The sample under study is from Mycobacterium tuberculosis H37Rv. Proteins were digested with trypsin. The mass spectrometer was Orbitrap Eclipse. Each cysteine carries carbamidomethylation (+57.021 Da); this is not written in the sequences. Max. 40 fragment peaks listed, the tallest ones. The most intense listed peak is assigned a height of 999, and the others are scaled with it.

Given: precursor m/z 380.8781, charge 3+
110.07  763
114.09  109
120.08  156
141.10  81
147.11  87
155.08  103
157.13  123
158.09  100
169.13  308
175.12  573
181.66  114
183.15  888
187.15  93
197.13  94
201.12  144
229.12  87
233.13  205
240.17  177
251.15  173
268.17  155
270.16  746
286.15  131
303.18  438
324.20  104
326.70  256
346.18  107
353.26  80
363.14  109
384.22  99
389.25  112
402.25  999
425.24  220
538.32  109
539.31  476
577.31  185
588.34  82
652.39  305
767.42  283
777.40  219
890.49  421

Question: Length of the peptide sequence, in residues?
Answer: It contains 9 residues.

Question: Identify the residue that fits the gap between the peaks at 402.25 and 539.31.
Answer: A difference of 137.06 is observed; it matches histidine (H), residue mass 137.06.

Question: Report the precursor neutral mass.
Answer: It comes to 1139.612 Da, via (m/z − 1.00728) × 3.

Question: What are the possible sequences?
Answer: M[Oxidation]IIDLHVQR (0.99)

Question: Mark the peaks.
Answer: 110.07 [immonium H] | 158.09 [y1-NH3] | 175.12 [y1] | 197.13 [b2-CH4SO] | 201.12 [int. ID-CO] | 229.12 [int. ID] | 233.13 [a2] | 251.15 [int. LH] | 270.16 [y4 2+] | 286.15 [y2-NH3] | 303.18 [y2] | 326.70 [y5 2+] | 384.22 [y6 2+] | 402.25 [y3] | 425.24 [b4-CH4SO] | 538.32 [b5-CH4SO] | 539.31 [y4] | 652.39 [y5] | 767.42 [y6]

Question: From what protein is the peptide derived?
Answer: Lipase LipV (lipV, L0TC47), residues 1 to 9.

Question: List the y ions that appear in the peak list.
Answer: y1, y2, y3, y4, y5 and y6.